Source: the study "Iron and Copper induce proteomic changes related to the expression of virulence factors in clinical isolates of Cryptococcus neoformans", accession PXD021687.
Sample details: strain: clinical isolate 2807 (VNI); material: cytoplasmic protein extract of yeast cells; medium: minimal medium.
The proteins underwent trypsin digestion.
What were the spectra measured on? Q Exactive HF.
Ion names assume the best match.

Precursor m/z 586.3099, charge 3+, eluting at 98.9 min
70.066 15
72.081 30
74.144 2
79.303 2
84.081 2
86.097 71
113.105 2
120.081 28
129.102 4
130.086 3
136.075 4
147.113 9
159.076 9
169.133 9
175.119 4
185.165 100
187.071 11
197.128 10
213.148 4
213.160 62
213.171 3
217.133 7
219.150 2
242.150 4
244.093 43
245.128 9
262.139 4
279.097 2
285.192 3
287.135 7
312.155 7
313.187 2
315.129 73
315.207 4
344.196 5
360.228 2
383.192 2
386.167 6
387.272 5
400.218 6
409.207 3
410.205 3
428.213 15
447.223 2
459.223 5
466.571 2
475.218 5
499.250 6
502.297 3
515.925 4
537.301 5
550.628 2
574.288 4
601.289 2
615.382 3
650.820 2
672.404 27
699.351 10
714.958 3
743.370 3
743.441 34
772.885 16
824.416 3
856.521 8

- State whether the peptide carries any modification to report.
  No modifications to list.

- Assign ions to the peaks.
  147.113 [y_1+ +K], 262.139 [y_2+ +D], 409.207 [y_3+ +F], 537.301 [y_4+ +K], 824.416 [y_7+ +TAD], 601.289 [y_10++ +DYV], 650.820 [y_11++ +V], 699.351 [y_12++ +P], 466.571 [y_12+++], 772.885 [y_13++ +F], 213.160 [b_2+ +LV], 360.228 [b_3+ +F], 129.102 [y_1-H2O+], 130.086 [y_1-NH3+], 185.165 [a_2+], 159.076 [AD-CO internal], 169.133 [PV-CO internal], 187.071 [AD internal], 197.128 [PV internal], 217.133 [FP-CO internal], 245.128 [FP internal], 279.097 [DY internal], 312.155 [PVD internal], 344.196 [VFP internal], 459.223 [FPVD internal], 475.218 [PVDY internal], 574.288 [PVDYV internal], 70.066 [imm. P], 72.081 [imm. V], 84.081 [imm. K-NH3], 86.097 [imm. L/I], 120.081 [imm. F], 136.075 [imm. Y]

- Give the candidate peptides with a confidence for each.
  LVFPVDYVTADKFDK
Est. probability: 99%